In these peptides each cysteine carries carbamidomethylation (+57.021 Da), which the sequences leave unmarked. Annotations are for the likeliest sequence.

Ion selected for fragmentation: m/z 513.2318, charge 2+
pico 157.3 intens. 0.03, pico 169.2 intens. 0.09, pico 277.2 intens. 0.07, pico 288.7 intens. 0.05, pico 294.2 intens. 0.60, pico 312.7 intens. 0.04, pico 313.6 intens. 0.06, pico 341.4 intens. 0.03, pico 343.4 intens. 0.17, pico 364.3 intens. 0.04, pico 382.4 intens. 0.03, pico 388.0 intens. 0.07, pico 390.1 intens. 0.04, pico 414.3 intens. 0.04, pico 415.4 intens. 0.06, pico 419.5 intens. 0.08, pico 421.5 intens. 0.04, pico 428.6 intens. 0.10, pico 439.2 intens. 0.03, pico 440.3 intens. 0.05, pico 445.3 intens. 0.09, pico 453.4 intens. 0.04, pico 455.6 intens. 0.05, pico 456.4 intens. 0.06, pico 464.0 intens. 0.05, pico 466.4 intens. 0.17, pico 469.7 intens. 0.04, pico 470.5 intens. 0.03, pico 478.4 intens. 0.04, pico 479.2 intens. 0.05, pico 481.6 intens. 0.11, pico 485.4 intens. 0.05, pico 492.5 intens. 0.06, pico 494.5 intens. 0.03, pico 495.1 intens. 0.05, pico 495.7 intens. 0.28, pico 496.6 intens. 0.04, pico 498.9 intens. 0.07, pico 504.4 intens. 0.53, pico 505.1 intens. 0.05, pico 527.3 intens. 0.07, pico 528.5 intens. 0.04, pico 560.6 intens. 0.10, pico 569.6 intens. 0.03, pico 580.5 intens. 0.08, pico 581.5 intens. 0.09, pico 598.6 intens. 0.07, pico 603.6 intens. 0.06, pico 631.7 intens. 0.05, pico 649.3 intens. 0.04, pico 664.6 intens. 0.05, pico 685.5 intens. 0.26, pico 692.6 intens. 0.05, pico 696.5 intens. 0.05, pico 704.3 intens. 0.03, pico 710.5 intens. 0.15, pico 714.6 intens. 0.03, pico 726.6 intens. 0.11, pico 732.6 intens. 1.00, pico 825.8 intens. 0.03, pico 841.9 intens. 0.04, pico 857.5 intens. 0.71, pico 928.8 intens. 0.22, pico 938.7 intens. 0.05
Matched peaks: 732.6 -> b(7) | 857.5 -> y(7) | 294.2 -> y(2) | 504.4 -> prec-H2O^2 | 928.8 -> y(8) | 466.4 -> y(4) | 710.5 -> y(6) | 560.6 -> b(5) | 445.3 -> b(4) | 581.5 -> y(5) | 169.2 -> b(2) | 714.6 -> b(7)-H2O
Likeliest peptide: PAFEDGDFK - confident
Modifications: none
Calculated mass: 1024.4502 Da
Mass error: -1.1 ppm
Explained intensity: 54%
Cleavages seen: 6 of 8
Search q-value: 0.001
Stretches of unproven order: G6-D7, F8-K9

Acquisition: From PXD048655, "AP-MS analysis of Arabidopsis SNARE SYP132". The sample analysed here came from Arabidopsis thaliana. Recorded for this sample: material: plasma membrane fraction, GFP-trap co-immunoprecipitate. Digestion of the proteins employed trypsin. The measurements used LTQ Orbitrap Elite as the mass spectrometer and CID for fragmentation. Fragment masses are of low resolution, good to about 0.5 m/z.